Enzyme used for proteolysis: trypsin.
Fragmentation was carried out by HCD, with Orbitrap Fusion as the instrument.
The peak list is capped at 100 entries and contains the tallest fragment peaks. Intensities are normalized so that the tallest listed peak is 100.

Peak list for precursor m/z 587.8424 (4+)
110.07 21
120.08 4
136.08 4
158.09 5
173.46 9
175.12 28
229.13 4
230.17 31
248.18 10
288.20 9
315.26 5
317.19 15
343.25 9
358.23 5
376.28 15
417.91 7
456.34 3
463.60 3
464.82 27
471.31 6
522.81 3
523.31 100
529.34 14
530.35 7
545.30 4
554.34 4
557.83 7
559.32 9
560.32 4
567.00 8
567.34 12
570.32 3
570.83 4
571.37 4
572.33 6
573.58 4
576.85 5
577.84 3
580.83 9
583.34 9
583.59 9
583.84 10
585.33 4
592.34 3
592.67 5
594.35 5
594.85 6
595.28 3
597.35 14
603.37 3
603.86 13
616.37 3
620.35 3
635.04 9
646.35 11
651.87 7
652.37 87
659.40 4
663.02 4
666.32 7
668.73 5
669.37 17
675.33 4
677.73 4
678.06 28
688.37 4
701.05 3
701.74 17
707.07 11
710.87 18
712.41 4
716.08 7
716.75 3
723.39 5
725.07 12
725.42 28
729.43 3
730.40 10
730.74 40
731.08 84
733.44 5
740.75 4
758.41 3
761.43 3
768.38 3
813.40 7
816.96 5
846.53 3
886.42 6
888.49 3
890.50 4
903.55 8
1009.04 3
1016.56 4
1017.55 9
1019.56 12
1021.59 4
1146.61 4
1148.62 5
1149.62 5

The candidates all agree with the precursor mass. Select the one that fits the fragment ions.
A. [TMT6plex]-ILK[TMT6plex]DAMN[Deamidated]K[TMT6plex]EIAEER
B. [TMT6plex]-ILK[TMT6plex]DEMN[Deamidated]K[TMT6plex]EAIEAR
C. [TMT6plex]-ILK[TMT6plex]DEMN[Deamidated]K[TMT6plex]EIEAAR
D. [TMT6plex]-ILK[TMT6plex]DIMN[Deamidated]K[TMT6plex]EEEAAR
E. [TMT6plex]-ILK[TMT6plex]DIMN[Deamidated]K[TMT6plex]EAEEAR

C

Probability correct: 0.99
Fragment assignments:
m/z 175.12: y1
m/z 317.19: y3
m/z 559.32: y5
m/z 688.37: y6
m/z 523.31: y7^2
m/z 580.83: y8^2
m/z 646.35: y9^2
m/z 710.87: y10^2
m/z 768.38: y11^2
m/z 669.37: y13^3
m/z 343.25: b1
m/z 456.34: b2
m/z 464.82: b4^2
m/z 529.34: b5^2
m/z 594.85: b6^2
m/z 652.37: b7^2
m/z 554.34: b8^3
m/z 597.35: b9^3
m/z 635.04: b10^3
m/z 678.06: b11^3
m/z 701.74: b12^3
m/z 725.42: b13^3
m/z 158.09: y1-NH3
m/z 229.13: y2-NH3
m/z 315.26: a1
m/z 583.34: precursor-H2O^4
m/z 583.59: precursor-NH3^4
m/z 729.43: internal K[TMT6plex]EIE
m/z 230.17: whole tag
m/z 583.84: precursor-NH3^4 iso1